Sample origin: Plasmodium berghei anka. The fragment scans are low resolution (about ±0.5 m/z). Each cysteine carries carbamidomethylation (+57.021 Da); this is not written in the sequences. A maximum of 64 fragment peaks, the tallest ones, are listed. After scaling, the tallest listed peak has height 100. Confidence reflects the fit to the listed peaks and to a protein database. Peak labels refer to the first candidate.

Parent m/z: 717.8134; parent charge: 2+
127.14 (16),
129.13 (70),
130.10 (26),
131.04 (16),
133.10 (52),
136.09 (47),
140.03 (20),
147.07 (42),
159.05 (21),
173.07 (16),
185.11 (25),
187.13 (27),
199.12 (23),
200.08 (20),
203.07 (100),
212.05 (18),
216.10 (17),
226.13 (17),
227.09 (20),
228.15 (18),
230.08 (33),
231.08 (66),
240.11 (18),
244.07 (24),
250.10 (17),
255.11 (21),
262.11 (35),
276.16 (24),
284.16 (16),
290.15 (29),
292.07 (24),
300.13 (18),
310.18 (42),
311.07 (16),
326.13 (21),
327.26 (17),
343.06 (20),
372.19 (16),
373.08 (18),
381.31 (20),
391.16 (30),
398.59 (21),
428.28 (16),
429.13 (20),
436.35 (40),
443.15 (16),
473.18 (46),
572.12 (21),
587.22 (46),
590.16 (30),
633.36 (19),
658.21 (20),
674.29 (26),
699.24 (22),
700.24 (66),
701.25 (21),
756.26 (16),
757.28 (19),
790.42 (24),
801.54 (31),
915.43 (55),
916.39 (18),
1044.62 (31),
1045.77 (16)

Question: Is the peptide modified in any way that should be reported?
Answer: Modifications to report: none.

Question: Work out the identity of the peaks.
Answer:
m/z 147.07: y1 +K
m/z 310.18: y2 +Y
m/z 473.18: y3 +Y
m/z 587.22: y4 +N
m/z 700.24: y5 +L
m/z 801.54: y6 +T
m/z 915.43: y7 +N
m/z 1044.62: y8 +E
m/z 231.08: b2 +TE
m/z 391.16: b3 +C
m/z 129.13: y1-H2O
m/z 292.07: y2-H2O
m/z 373.08: b3-H2O
m/z 203.07: a2
m/z 136.09: Y immonium
m/z 701.25: y5 13C
m/z 916.39: y7 13C
m/z 1045.77: y8 13C

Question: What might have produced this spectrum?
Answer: TECENTLNYYK (prob. 99%)

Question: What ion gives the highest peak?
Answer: Peak at m/z 203.07, assigned a2: the first 2 residues (TE), charge 1+, minus CO.

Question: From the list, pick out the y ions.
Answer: y1, y2, y3, y4, y5, y6, y7 and y8.

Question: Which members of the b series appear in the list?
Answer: b2 and b3.

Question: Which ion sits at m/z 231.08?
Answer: That's b2 at m/z 231.08, in other words the first 2 residues (TE), charge 1+.